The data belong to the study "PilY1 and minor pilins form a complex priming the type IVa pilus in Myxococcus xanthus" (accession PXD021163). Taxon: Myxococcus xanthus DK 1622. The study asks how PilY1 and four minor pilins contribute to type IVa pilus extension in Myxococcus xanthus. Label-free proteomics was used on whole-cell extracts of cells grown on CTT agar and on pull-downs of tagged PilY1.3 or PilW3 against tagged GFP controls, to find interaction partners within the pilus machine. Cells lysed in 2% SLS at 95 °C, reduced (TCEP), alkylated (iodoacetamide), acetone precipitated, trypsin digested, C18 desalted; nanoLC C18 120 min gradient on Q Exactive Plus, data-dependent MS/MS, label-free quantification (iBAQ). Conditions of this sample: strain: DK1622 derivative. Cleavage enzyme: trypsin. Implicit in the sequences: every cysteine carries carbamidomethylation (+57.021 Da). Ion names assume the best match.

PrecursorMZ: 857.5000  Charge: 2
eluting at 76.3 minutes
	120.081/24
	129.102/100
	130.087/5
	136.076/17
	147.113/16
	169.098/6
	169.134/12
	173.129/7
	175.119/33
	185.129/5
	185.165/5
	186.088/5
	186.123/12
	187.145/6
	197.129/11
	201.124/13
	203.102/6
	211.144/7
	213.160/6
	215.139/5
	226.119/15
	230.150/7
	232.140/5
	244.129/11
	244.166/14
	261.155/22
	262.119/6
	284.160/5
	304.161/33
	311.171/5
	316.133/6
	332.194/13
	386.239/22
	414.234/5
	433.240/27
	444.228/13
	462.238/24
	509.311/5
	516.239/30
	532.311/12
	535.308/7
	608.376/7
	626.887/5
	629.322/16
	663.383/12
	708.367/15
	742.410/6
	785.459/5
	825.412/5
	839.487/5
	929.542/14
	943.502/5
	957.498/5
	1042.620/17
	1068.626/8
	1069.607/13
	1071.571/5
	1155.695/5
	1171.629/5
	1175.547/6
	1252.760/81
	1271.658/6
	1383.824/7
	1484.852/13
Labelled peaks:
y1 +K: 147.113
y2 +N: 261.155
y3 +A: 332.194
y4 +T: 433.240
y5 +V: 532.311
y9: 929.542
y10 +L: 1042.620
y11 +I: 1155.695
y12 +P: 1252.760
y12^2: 626.887
y14 +TM: 1484.852
b2 +KT: 230.150
b4 +TM: 462.238
b7 +PIL: 785.459
b10 +ANV: 1069.607
b10^2: 535.308
y1-H2O: 129.102
y1-NH3: 130.087
y2-NH3: 244.129
b4-H2O: 444.228
int. PILAN: 509.311
int. PILANV: 608.376
Top hit: KTTMPILANVLVTANK, 0.99
Mods: none; Elemental formula: C76H136N20O22S; Calculated monoisotopic mass: 1712.9859 Da; Precursor error: -0.3 ppm; Explained intensity: 50%; Species: Myxococcus xanthus